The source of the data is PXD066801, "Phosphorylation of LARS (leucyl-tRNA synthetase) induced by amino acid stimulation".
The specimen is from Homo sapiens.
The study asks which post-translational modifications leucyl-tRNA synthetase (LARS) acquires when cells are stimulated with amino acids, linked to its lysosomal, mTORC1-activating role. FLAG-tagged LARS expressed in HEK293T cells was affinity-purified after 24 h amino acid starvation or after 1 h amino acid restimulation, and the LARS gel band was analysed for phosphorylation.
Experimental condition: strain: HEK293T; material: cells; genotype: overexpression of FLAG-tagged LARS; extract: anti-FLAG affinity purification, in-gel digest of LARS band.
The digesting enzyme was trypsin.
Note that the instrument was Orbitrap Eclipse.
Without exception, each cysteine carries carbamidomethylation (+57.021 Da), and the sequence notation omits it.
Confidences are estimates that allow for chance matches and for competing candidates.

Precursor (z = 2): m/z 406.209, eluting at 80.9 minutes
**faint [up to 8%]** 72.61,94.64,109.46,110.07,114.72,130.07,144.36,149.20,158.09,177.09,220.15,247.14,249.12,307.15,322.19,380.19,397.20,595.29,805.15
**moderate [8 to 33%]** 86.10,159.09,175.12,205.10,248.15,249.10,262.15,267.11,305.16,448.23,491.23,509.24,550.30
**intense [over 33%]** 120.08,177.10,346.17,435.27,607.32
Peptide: GFGDIFR
Estimated probability: 0.99
Competing matches: n/a
Modifications: none
Explained intensity: 61%
Measured neutral mass: 810.403 Da
Residues whose order the peaks leave open: G1-F2
Ion assignments: 86.10 Imm-L/I, 120.08 Imm-F, 158.09 y1-17, 175.12 y1, 177.10 a2, 205.10 b2, 305.16 y2-17, 322.19 y2, 397.20 precursor-18^2, 435.27 y3, 550.30 y4, 607.32 y5